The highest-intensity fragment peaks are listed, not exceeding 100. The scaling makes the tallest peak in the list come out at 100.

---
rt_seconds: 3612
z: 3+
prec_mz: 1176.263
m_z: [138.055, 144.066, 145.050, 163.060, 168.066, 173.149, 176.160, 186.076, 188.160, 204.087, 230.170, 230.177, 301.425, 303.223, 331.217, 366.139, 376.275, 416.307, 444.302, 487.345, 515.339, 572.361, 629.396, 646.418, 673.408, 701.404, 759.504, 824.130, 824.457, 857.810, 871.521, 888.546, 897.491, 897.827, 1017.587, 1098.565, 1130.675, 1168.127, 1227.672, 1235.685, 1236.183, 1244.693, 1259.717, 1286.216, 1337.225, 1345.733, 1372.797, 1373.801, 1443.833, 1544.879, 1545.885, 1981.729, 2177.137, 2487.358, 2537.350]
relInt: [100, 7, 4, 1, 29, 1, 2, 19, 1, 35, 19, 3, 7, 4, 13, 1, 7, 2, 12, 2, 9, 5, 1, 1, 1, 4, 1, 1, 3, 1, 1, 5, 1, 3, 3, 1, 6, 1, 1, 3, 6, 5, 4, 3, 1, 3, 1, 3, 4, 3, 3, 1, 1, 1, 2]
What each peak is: 376.275 -> y1 +K(+229.16), 646.418 -> y3 +NR, 759.504 -> y4 +L, 888.546 -> y5 +E, 1017.587 -> y6 +E, 1130.675 -> y7 +I, 1259.717 -> y8 +E, 1372.797 -> y9 +L, 1443.833 -> y10 +A, 1544.879 -> y11 +T, 331.217 -> b1 +(+229.16)-T, 444.302 -> b2 +L, 515.339 -> b3 +A, 572.361 -> b4 +G, 701.404 -> b5 +E, 629.396 -> y3-NH3, 871.521 -> y5-NH3, 1098.565 -> b9-NH3, 303.223 -> a1, 416.307 -> a2, 487.345 -> a3, 673.408 -> a5, 138.055 -> oxonium HexNAc fragment, 144.066 -> oxonium HexNAc fragment, 168.066 -> oxonium HexNAc-2H2O, 186.076 -> oxonium HexNAc-H2O, 204.087 -> oxonium HexNAc, 366.139 -> oxonium HexHexNAc, 897.491 -> Y1+++, 1345.733 -> Y1++, 2487.358 -> Y0, 230.170 -> intact tag, 897.827 -> Y1+++ M+1, 1545.885 -> y11 M+1
Peptide matches:
1. (+229.16)-TLAGENQTALEIEELNRK(+229.16) plus an N-glycan near 1038 Da; its composition is open, taking the precursor as the M+1 isotope peak, probability 90%

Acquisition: Species of origin: Mus musculus. Recorded for this sample: run type: fraction series; material: hippocampus; time: 12 months of age; extract: RIPA-insoluble fraction (8 M urea, 2% SDS); tmt mix: wild type and N40K transgenic; fraction: 35. Peptides were generated by digestion with trypsin. The spectra come from Q Exactive HF, and fragmentation was by HCD.